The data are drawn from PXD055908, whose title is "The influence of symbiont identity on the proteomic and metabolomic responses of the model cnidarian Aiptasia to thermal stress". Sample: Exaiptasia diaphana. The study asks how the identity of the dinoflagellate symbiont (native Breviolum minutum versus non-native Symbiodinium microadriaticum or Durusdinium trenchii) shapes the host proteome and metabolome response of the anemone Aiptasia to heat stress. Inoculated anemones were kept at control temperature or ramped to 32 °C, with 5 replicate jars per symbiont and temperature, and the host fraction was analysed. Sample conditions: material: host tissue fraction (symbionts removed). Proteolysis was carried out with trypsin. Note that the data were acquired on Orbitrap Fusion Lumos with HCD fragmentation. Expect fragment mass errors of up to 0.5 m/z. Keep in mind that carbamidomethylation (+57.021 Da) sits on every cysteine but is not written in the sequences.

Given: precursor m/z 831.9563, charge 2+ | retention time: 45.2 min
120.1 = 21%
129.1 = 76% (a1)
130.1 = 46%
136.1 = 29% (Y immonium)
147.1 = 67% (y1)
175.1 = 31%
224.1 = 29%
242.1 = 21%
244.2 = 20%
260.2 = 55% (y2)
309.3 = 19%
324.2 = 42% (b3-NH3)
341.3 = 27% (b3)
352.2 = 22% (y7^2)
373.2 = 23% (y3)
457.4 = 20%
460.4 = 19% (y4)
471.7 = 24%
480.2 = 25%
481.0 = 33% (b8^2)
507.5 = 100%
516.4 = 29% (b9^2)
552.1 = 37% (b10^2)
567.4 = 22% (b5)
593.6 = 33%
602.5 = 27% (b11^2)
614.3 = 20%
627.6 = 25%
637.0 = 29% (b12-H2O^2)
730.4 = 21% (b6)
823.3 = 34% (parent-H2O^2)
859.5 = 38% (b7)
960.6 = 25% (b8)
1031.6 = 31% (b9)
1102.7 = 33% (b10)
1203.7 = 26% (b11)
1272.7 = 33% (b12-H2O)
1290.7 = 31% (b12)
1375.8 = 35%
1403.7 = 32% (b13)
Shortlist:
- RLAPEYETAATSLLK (prob. 99%)
PTMs: none | Molecular formula: C74H123N19O24 | Monoisotopic mass: 1661.8988 Da | Precursor error: -0.5 ppm | Matched intensity: 64% | Bond coverage: 11 of 14 | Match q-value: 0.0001 | Source protein: Protein disulfide-isomerase (A0A913YKW8) | Protein positions: 890-904